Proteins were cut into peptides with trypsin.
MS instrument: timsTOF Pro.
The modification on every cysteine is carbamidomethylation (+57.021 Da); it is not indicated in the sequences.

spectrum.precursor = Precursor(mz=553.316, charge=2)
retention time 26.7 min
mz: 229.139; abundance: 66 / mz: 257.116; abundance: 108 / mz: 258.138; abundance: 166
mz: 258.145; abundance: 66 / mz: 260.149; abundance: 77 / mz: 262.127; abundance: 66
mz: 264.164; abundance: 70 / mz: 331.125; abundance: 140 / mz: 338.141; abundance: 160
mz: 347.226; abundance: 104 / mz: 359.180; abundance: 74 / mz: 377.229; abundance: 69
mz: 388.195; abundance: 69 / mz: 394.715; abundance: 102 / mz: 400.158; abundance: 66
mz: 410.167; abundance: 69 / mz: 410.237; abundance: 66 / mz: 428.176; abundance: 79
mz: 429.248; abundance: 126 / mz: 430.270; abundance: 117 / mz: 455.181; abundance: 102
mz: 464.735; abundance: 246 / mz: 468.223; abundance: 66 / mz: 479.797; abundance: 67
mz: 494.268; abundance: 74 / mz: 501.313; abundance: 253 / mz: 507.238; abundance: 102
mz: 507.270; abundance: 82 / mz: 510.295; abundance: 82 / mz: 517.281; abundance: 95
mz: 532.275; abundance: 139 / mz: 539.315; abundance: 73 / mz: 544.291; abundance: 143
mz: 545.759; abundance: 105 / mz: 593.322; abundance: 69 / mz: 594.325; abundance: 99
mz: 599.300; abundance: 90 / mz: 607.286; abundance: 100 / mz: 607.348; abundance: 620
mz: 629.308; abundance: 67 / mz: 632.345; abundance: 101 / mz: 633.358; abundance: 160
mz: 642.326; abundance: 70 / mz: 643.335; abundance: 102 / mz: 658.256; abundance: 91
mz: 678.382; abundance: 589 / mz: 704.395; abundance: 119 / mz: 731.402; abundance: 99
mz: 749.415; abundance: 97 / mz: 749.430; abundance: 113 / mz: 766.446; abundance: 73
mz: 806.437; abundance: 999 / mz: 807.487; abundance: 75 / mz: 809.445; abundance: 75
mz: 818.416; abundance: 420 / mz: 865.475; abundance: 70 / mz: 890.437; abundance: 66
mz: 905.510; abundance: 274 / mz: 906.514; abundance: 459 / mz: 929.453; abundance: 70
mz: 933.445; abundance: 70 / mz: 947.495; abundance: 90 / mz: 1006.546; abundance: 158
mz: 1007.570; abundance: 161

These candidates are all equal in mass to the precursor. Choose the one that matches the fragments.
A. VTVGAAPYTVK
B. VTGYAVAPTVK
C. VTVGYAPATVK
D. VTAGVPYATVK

Candidate A.

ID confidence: 99%
Ions assigned: 806.437 (y8), 607.348 (y5), 678.382 (y6), 905.510 (y9), 1006.546 (y10), 347.226 (y3), 394.715 (y8-H2O++), 731.402 (y7-H2O), 749.415 (y7), 510.295 (y4), 258.145 (int(TVG)), 410.237 (b5-H2O)